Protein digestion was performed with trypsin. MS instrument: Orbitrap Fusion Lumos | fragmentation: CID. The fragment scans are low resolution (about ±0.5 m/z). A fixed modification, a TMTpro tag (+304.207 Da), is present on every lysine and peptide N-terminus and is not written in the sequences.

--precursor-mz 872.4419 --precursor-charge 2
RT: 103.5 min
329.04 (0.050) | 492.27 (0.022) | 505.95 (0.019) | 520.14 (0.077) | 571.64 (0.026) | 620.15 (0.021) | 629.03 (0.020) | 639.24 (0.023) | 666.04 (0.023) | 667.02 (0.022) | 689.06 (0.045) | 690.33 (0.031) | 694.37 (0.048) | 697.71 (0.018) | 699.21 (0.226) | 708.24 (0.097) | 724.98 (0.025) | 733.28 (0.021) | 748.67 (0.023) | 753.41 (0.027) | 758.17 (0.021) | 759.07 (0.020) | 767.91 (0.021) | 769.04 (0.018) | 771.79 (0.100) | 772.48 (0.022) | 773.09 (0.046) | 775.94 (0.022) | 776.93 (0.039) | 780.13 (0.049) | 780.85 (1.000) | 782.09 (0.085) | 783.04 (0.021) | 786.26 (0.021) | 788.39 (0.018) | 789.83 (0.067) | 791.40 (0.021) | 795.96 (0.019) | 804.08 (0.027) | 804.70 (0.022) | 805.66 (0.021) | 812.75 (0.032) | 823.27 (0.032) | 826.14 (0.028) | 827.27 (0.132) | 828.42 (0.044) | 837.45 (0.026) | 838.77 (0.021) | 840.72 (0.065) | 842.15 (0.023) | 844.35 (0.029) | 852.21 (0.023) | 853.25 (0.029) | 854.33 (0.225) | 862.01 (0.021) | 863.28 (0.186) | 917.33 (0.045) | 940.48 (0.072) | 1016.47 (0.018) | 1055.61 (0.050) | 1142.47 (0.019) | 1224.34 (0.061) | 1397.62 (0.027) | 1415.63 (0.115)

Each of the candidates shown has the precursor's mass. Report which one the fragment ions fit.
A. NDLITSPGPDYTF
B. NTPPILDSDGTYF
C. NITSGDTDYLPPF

Answer: B, NTPPILDSDGTYF. How many b and y ions match? 2 for A, 11 for B and 1 for C.

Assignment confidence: 99%
Fragment assignments: y2 (329.04), a2 (492.27), b2 (520.14), y6 (689.06), y7-H2O (786.26), y7 (804.08), b5 (827.27), b5 13C (828.42), precursor-H2O 2+ (863.28), y8 (917.33), b6 (940.48), b7 (1055.61), b8 (1142.47), y11 (1224.34), b11-H2O (1397.62), b11 (1415.63)